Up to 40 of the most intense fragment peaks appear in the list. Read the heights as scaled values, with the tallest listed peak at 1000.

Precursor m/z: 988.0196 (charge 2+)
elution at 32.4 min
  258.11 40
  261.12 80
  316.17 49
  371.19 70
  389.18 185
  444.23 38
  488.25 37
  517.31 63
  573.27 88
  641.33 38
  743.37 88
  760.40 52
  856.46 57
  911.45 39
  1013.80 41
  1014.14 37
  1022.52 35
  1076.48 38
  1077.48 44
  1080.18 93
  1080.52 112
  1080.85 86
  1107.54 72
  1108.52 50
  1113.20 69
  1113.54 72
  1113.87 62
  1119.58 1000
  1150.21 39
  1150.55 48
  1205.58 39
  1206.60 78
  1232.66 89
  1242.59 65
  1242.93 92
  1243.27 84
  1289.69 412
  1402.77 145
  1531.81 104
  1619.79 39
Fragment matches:
int QE	258.11
int PY	261.12
b3	316.17
int LQE	371.19
b4	444.23
int PYVQ	488.25
y5	517.31
b5	573.27
b7	743.37
y7	760.40
b8	856.46
y9	1022.52
y10	1119.58
y11	1232.66
y12	1289.69
y13	1402.77
y14	1531.81
What it could be:
#1 MALQELGLPYVQDAAVTR 99%
PTMs: none
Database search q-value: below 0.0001
Observed mass: 1974.025 Da
Residues the ladder does not order: M1-L3, Y10-V11, Q12-D13, A14-R18

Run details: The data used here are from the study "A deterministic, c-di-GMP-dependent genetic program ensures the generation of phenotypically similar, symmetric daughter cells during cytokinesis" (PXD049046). Sampled organism(s): Myxococcus xanthus. Experimental condition: material: cells; treatment: biotin 100 µM and cephalexin 35 µg/ml; time: 4 h; medium: 1% CTT liquid medium; extract: streptavidin enrichment of biotinylated proteins, on-bead tryptic digest. Cleavage enzyme: trypsin. Data were collected with HCD fragmentation on Orbitrap Exploris 480.